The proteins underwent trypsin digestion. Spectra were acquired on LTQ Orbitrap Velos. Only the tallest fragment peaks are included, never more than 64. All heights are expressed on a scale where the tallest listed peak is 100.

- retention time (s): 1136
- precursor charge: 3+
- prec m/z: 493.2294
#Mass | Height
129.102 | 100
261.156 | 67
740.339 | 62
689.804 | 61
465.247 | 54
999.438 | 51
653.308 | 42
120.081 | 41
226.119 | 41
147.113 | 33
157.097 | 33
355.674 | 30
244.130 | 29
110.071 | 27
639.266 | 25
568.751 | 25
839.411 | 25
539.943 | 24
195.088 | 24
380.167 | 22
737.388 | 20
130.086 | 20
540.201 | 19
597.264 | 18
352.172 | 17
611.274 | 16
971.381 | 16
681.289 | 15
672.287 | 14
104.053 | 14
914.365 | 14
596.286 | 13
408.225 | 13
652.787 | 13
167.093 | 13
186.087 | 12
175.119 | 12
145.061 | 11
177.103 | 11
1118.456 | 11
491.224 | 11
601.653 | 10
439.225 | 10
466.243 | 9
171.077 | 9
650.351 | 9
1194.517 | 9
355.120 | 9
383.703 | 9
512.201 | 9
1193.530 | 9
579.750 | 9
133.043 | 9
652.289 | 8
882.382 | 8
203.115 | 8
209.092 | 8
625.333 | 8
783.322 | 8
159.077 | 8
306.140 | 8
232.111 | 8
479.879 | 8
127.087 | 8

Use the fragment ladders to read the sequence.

The precursor m/z of 493.2294 at charge 3+ translates to a neutral mass of 1476.666 Da.

Reading from the C-terminal end, the y series starts at water plus a proton (19.018):
y1 147.113: +128.095 = K
y2 261.156: +114.043 = N
y3 408.225: +147.069 = F
y4 465.247: +57.022 = G
y5 596.286: +131.039 = M
y6 653.308: +57.022 = G
y7 740.339: +87.031 = S
y8 839.411: +99.072 = V
y9 999.438: +160.027 = C(+57.02)
y11 1193.530: +194.092 = perhaps G + H, or P + P (order unknown)
Gap from the last y ion to MH+: 284.14 = perhaps F + H, or Q + R (order unknown)

b ladder from the N-terminus, baseline proton = 1.007:
b? 157.097: +156.090 = perhaps R, or G + V (order unknown)
b? 639.266: +482.169 = a gap that this step does not resolve
b? 882.382: +243.116 = perhaps D + K, or G + W, or R + S (order unknown)

The complement of y 1193.530 lies 128.05 from b 157.097: Q

Together the steps give [156.090 Da]Q[194.092 Da]C(+57.02)VSGMGFNK, with each open stretch written as its mass.

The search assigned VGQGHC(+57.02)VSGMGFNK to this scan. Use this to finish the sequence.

156.090 Da is VG, whose residues add up to 156.090.
194.092 Da is GH, whose residues add up to 194.080.
The peptide's calculated mass is 1476.660 Da.

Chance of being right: 99%
Fragment assignments: 104.053 (imm(M)) | 110.071 (imm(H)) | 120.081 (imm(F)) | 129.102 (a2) | 130.086 (y1-NH3) | 133.043 (imm(C(cam))) | 145.061 (internal SG) | 147.113 (y1) | 157.097 (b2) | 167.093 (internal GH-CO) | 186.087 (internal GQ) | 195.088 (internal GH) | 244.130 (y2-NH3) | 261.156 (y2) | 355.120 (internal GHC(+57.02)) | 380.167 (internal GQGH) | 408.225 (y3) | 465.247 (y4) | 491.224 (y9-H2O++) | 568.751 (y10++) | 596.286 (y5) | 597.264 (y11++) | 611.274 (a6) | 639.266 (b6) | 652.289 (y12-H2O++) | 652.787 (y12-NH3++) | 653.308 (y6) | 681.289 (y13-NH3++) | 689.804 (y13++) | 740.339 (y7) | 839.411 (y8) | 882.382 (b9) | 999.438 (y9) | 1193.530 (y11)